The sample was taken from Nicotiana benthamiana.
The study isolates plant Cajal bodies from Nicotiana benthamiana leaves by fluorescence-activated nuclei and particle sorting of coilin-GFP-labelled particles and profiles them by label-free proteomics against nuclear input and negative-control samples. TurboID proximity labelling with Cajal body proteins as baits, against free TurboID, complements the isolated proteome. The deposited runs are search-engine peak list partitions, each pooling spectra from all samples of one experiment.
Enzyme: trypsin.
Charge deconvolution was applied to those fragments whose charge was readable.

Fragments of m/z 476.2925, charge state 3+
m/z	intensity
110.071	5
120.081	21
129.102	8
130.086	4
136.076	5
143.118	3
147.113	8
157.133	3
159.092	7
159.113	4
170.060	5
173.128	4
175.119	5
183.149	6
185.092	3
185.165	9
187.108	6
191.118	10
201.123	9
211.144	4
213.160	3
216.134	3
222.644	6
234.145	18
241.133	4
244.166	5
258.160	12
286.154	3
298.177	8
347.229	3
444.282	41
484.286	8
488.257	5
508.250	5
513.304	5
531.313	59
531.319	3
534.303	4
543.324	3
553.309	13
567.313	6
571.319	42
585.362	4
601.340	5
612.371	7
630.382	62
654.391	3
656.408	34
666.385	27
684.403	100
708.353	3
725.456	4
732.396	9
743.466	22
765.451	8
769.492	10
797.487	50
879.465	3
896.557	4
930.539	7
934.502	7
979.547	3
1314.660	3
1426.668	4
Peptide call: VRVESLLVSPISK
How sure: 0.99
Calculated mass: 1425.8555 Da | Share of listed intensity explained: 77% | Bonds covered: 9 of 12 | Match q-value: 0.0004 | Precursor neutral mass: 1425.856 Da
Explained peaks:
147.113 → y1
234.145 → y2
347.229 → y3
444.282 → y4
222.644 → y4²⁺
531.313 → y5
630.382 → y6
743.466 → y7
484.286 → b4
571.319 → b5
684.403 → b6
797.487 → b7
896.557 → b8
129.102 → y1-H2O
130.086 → y1-NH3
216.134 → y2-H2O
513.304 → y5-H2O
612.371 → y6-H2O
725.456 → y7-H2O
120.081 → b2-NH3²⁺
553.309 → b5-H2O
543.324 → a5
656.408 → a6
769.492 → a7
159.113 → int(VS-CO)
173.128 → int(SL-CO)
183.149 → int(PI-CO)
185.092 → int(SP)
185.165 → int(LV-CO)
187.108 → int(VS)
201.123 → int(SL)
211.144 → int(PI)
213.160 → int(LV)
298.177 → int(SPI)